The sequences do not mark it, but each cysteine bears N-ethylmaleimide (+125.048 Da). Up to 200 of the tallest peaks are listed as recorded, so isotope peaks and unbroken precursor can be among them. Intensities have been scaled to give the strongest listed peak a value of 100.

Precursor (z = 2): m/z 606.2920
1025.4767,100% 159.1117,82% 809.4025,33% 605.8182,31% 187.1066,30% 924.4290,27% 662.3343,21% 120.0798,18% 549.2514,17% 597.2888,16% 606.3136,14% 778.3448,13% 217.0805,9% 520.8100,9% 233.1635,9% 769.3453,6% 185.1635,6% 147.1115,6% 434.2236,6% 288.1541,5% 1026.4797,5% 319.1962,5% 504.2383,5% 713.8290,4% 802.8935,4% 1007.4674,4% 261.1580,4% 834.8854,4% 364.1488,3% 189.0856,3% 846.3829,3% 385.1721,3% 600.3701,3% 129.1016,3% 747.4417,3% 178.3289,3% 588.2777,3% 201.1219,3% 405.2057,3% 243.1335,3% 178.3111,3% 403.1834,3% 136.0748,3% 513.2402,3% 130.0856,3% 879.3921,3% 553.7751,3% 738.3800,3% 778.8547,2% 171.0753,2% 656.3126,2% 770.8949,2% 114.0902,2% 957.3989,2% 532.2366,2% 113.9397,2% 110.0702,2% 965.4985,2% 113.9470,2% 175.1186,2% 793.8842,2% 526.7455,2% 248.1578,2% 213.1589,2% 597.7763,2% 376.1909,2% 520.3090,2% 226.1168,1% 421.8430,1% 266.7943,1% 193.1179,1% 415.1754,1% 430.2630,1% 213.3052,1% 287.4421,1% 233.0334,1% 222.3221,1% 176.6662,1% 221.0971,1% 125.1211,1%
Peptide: SVTDFLDDATK (confidence 99%)
Theoretical neutral mass: 1210.5717 Da; Mass error: -1.9 ppm; Cleavages seen: 9 of 10; Precursor neutral mass: 1210.569 Da; Cleavage: one end was not made by the enzyme; Order not shown by the fragments: S1-V2
Fragment annotation: 147.1115 y1 | 248.1578 y2 | 319.1962 y3 | 434.2236 y4 | 549.2514 y5 | 662.3343 y6 | 809.4025 y7 | 405.2057 y7++ | 924.4290 y8 | 1025.4767 y9 | 513.2402 y9++ | 187.1066 b2 | 288.1541 b3 | 403.1834 b4 | 129.1016 y1-H2O | 130.0856 y1-NH3 | 1007.4674 y9-H2O | 504.2383 y9-H2O++ | 553.7751 y10-H2O++ | 385.1721 b4-H2O | 532.2366 b5-H2O | 159.1117 a2 | 597.2888 p-H2O++ | 597.7763 p-NH3++ | 189.0856 int TD-CO | 201.1219 int VT | 217.0805 int TD | 233.1635 int FL-CO | 261.1580 int FL | 364.1488 int TDF | 120.0798 imm. F | 1026.4797 y9 M+1

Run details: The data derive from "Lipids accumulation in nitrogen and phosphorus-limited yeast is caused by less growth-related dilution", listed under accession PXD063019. Species in the dataset: Yarrowia lipolytica and Rhodotorula toruloides. Cleavage enzyme: trypsin. Fragmentation | HCD.